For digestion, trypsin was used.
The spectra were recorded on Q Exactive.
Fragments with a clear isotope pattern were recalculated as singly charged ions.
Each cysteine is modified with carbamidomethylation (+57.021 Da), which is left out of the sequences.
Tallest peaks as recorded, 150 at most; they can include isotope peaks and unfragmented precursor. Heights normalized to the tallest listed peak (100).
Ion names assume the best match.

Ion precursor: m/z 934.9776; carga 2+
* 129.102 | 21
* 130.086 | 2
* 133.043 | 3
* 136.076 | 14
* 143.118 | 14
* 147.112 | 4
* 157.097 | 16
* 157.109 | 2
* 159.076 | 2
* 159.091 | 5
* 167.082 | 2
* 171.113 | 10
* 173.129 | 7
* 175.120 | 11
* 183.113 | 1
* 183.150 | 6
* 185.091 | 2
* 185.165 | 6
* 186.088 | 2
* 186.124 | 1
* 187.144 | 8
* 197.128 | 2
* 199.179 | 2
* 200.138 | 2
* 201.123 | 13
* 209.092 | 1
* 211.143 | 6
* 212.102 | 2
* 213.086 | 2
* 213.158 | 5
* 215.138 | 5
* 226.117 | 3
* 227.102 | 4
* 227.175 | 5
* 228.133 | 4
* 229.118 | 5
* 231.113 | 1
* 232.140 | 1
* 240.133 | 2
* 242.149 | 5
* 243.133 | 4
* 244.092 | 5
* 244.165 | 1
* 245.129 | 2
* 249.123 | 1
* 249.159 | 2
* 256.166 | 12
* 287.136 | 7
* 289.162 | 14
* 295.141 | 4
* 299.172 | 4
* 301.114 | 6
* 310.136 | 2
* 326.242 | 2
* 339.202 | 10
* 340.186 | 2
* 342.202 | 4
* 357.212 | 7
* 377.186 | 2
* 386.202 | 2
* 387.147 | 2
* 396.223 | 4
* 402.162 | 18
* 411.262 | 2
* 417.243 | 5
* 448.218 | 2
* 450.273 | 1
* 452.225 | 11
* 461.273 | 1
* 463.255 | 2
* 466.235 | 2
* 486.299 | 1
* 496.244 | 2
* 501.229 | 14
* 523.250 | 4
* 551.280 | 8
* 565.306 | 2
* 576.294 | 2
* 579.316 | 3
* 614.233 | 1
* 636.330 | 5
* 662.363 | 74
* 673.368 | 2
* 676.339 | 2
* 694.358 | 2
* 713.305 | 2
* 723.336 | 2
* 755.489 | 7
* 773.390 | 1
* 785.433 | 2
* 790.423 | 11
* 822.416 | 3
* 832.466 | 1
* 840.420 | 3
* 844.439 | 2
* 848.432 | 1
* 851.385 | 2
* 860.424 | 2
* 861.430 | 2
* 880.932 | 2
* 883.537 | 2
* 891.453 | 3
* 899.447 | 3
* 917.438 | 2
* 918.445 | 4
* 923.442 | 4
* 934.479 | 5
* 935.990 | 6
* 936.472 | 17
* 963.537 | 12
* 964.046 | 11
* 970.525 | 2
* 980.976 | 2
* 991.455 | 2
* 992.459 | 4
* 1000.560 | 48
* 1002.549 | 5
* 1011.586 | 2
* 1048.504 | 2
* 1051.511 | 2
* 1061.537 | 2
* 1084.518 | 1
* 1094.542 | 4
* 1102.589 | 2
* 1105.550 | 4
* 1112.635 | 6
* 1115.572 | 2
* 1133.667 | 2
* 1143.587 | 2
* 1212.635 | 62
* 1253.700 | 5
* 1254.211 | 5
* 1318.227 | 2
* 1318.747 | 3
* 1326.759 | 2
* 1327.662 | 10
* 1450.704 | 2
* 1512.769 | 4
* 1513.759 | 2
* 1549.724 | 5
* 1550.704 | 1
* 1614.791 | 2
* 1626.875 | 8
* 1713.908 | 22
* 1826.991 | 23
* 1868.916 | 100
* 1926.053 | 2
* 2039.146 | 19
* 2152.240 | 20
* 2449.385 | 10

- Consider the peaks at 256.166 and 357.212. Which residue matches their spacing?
  Difference 101.046, in line with threonine (T) (residue mass 101.048).

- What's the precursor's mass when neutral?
  Take the m/z, subtract 1.00728, multiply what remains by 2, and you get 1867.941 Da.

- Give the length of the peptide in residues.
  Residues: 17.

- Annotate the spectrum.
  175.120  y1 +R
232.140  y2 +G
289.162  y3 +G
452.225  y4 +Y
565.306  y5 +I
662.363  y6 +P
790.423  y7 +Q
1000.560  y9 +PL
1212.635  y11 +PD
1327.662  y12 +D
157.097  b1 +[Carbamyl]-I
256.166  b2 +V
357.212  b3 +T
157.109  y1-H2O
773.390  y7-NH3
848.432  y16-NH3++
339.202  b3-H2O
396.223  b4-H2O
851.385  b8-H2O
1061.537  b10-H2O
129.102  a1
287.136  int. TGQ
301.114  int. GQD
386.202  int. VTGQ
402.162  int. TGQD
551.280  int. PDPLQ
136.076  imm Y

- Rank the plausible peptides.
  [Carbamyl]-IVTGQDPDPLQPIYGGR
How sure: 0.90

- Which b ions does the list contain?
  b1, b2 and b3.

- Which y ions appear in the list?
  y1, y2, y3, y4, y5, y6, y7, y9, y11 and y12.

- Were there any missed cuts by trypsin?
  None present.